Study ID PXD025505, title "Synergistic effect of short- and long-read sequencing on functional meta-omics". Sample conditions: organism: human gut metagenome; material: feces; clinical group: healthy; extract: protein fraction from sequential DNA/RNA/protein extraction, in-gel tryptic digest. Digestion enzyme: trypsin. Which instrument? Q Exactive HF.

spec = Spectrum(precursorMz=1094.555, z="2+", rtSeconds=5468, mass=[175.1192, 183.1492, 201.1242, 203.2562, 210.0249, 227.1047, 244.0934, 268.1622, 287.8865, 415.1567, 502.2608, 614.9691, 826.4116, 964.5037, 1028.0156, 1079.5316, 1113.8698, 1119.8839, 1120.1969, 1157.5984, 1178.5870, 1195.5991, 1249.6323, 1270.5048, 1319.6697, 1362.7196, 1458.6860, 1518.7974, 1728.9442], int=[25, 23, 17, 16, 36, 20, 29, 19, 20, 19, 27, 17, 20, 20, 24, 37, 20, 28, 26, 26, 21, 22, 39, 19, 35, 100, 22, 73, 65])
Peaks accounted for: 175.1192 y1, 964.5037 y8, 1079.5316 y9, 1178.5870 y10, 1249.6323 y11, 1362.7196 y12, 1518.7974 y14, 1728.9442 y16, 244.0934 b2, 201.1242 internal SI, 268.1622 internal PIG
Hits:
1. NEDTPIGVLAVDSIYTPVER, 90%
Modified residues: none
Monoisotopic mass: 2187.1059 Da
Observed mass: 2187.095 Da